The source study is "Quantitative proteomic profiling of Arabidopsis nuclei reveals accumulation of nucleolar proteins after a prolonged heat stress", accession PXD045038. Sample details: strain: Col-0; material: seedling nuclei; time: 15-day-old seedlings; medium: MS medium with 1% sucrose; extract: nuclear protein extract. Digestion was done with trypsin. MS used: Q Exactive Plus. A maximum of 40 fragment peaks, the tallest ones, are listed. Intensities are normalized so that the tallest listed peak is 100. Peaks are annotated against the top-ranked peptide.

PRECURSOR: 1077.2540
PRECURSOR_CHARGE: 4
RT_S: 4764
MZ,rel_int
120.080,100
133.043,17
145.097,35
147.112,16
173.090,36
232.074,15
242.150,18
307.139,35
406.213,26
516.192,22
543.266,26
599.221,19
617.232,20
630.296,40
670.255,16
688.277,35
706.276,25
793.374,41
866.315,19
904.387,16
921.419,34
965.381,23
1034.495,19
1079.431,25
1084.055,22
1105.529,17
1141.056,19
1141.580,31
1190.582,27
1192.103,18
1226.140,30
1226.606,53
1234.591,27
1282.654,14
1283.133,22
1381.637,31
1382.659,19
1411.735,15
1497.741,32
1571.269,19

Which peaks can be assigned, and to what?
y1 +K 147.112, y2 +C(+57.02) 307.139, y3 +V 406.213, y4 +H 543.266, y5 +S 630.296, y6 +Y 793.374, y7 +Q 921.419, y8 +L 1034.495, y9 +A 1105.529, y10 +E 1234.591, y11 +F 1381.637, y19 2+ 1141.056, y20 2+ +V 1190.582, y21 2+ +A 1226.140, y22 2+ +L 1282.654, b2 +TA 173.090, b8 706.276, b9 +C(+57.02) 866.315, b10 +V 965.381, b11 +N 1079.431, y7-NH3 904.387, b6-H2O 516.192, b7-H2O 617.232, b8-H2O 688.277, a2 145.097, int AC(+57.02) 232.074, int QL 242.150, imm. F 120.080, imm. C(cam) 133.043

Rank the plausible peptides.
TASC(+57.02)GGTAC(+57.02)VNSFGDEQLAVDMLADKLLFEALQYSHVC(+57.02)K
Certainty: high, 99%